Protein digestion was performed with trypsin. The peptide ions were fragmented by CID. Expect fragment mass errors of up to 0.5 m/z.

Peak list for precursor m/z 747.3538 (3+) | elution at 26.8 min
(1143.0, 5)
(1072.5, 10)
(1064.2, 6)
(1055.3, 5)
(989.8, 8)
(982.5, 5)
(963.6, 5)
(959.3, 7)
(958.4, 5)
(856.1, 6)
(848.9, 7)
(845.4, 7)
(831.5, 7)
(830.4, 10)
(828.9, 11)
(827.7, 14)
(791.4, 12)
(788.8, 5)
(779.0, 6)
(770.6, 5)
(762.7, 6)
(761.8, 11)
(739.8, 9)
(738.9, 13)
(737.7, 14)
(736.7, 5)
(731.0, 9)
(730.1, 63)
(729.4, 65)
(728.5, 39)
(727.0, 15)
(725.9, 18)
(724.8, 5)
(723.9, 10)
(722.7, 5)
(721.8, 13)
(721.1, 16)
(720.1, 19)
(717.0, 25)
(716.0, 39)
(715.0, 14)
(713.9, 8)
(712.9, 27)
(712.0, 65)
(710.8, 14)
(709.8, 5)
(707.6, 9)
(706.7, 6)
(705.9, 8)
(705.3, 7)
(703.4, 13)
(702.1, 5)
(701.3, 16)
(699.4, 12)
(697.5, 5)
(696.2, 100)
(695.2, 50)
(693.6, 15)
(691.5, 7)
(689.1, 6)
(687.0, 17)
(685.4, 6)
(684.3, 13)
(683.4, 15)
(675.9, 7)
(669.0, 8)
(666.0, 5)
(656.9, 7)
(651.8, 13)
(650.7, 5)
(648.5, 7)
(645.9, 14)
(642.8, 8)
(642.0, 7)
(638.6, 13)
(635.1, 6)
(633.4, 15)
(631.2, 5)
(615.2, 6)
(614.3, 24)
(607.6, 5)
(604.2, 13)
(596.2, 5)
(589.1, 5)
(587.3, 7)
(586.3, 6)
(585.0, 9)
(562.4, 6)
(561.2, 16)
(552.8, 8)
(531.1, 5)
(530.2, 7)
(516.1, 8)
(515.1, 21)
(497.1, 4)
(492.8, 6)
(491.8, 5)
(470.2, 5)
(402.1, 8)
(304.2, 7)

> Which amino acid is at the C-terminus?
Arginine, R.

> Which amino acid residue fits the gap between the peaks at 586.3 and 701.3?
Delta = 115.0; match: aspartate (D) (residue mass 115.0).

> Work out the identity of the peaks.
402.1 [y3 +NIR]; 845.4 [y7]; 982.5 [y8 +H]; 585.0 [y9++ +W]; 963.6 [y16++]; 642.8 [y16+++]; 586.3 [b6]; 701.3 [b7 +D]; 958.4 [b9 +QE]; 1072.5 [b10 +N]; 791.4 [b14++]; 651.8 [b17+++ +KEN]; 699.4 [y6-NH3]; 702.1 [b7 M+1]

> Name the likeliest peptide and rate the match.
{"RSAGVDDQENWHEGKENIR": 0.99}

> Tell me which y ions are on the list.
y3, y7, y8, y9 and y16.

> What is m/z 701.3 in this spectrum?
The ion b7 gives the peak at m/z 701.3; it corresponds to the first 7 residues (RSAGVDD), charge 1+.